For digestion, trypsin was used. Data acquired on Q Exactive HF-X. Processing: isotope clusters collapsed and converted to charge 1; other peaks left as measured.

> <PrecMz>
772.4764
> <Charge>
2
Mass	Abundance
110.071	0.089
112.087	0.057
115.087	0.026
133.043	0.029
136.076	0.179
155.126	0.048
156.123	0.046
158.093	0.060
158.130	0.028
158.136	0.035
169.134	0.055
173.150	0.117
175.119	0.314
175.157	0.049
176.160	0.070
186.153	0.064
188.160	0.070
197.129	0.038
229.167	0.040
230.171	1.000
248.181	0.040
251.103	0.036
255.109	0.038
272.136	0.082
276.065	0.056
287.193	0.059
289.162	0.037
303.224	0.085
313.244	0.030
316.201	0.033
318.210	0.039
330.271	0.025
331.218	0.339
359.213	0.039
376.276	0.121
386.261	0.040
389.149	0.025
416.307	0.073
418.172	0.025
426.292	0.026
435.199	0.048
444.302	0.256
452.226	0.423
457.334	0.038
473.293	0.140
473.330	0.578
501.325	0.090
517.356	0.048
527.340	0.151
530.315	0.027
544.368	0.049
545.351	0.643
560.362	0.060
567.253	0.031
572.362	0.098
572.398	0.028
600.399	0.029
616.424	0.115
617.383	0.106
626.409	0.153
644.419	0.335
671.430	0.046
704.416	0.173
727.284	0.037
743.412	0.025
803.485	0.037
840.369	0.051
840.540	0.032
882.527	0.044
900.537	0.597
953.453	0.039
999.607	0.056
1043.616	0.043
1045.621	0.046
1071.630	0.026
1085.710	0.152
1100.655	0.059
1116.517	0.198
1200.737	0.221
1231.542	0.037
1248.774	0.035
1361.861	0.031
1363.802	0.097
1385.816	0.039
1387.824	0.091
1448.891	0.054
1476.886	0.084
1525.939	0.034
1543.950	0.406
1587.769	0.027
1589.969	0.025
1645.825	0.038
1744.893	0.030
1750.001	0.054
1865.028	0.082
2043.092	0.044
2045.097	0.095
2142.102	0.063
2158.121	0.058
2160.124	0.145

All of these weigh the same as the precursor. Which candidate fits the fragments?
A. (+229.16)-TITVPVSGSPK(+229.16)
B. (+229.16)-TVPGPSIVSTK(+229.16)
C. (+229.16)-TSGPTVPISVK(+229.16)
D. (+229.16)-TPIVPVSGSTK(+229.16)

It's A: (+229.16)-TITVPVSGSPK(+229.16).

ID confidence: 0.99
Marked peaks: y1 376.276; y2 473.330; y3 560.362; y4 617.383; y5 704.416; y6 803.485; y7 900.537; y8 999.607; y9 1100.655; b1 331.218; b2 444.302; b3 545.351; b4 644.419; b6 840.540; b9 1071.630; y7-H2O 882.527; b2-H2O 426.292; b3-H2O 527.340; b4-H2O 626.409; a1 303.224; a2 416.307; a3 517.356; a4 616.424; precursor 1543.950; tag ion 230.171